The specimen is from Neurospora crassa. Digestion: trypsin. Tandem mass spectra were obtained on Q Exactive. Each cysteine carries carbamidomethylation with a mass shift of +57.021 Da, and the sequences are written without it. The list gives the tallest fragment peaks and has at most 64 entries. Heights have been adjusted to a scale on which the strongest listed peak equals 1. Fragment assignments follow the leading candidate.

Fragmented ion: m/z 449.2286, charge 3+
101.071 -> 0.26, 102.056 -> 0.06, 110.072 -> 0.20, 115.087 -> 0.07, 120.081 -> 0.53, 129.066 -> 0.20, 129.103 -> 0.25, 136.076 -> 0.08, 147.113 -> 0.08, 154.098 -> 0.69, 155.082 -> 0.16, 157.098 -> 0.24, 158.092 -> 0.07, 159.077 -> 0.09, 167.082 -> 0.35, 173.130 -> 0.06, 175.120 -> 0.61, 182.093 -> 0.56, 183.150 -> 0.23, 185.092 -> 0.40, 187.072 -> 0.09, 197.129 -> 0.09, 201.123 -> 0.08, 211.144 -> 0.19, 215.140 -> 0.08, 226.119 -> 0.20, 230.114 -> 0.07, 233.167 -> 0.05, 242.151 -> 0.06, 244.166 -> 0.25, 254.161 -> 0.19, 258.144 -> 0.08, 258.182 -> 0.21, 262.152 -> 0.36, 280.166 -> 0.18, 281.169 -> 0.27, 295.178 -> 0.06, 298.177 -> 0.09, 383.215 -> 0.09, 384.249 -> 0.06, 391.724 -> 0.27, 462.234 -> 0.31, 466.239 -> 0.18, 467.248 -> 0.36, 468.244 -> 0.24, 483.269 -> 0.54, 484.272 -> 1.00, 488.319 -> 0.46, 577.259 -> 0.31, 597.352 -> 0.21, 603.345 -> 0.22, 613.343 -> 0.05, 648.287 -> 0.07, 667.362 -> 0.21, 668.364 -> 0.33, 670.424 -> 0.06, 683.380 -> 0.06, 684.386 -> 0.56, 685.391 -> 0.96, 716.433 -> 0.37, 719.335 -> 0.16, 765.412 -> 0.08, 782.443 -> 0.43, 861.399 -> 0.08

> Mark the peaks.
175.120 -> y1 +R; 262.152 -> y2 +S; 462.234 -> y4 +AE; 577.259 -> y5 +D; 719.335 -> y7 +AA; 861.399 -> y9 +AA; 129.066 -> b2 +GA; 242.151 -> b3 +L; 158.092 -> y1-NH3; 101.071 -> a2; 102.056 -> Imm-E

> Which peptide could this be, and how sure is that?
1. GALGSVAAAADAESR	very strong

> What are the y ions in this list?
y1, y2, y4, y5, y7 and y9.